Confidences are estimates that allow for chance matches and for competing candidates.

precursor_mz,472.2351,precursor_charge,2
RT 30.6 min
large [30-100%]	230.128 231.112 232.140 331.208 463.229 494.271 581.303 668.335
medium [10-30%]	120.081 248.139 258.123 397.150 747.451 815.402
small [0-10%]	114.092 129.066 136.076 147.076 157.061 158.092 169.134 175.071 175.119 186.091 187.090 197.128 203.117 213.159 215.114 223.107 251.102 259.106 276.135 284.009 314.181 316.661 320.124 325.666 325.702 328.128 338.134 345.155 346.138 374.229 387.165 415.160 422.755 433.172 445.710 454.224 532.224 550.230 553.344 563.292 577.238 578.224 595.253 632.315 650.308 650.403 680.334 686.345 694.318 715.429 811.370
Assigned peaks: 175.12 y1 +R | 232.14 y2 +G | 331.21 y3 +V | 494.27 y4 +Y | 581.30 y5 +S | 668.34 y6 +S | 815.40 y7 +F | 276.14 b2 +QF | 158.09 y1-17 | 215.11 y2-17 | 314.18 y3-17 | 563.29 y5-18 | 325.67 y6-18^2 | 258.12 b2-18 | 259.11 b2-17 | 345.16 b3-18 | 346.14 b3-17 | 433.17 b4-17 | 595.25 b5-18 | 694.32 b6-18 | 248.14 a2 | 463.23 p-18^2 | 147.08 internal SS-28 | 157.06 internal SS-18 | 175.07 internal SS | 223.11 internal SY-28 | 251.10 internal SY | 320.12 internal SSY-18 | 338.13 internal SSY | 120.08 Imm-F | 136.08 Imm-Y
Likeliest peptide: QFSSYVGR
Confidence: firm
Modified residues: none; Elemental formula: C42H62N12O13; Monoisotopic mass: 942.4559 Da; Share of listed intensity explained: 70%; Bond coverage: 7 of 7; Observed mass: 942.456 Da; Order not fixed by the main ion series: none

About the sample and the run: Origin (species): Homo sapiens. Which fragmentation method? HCD.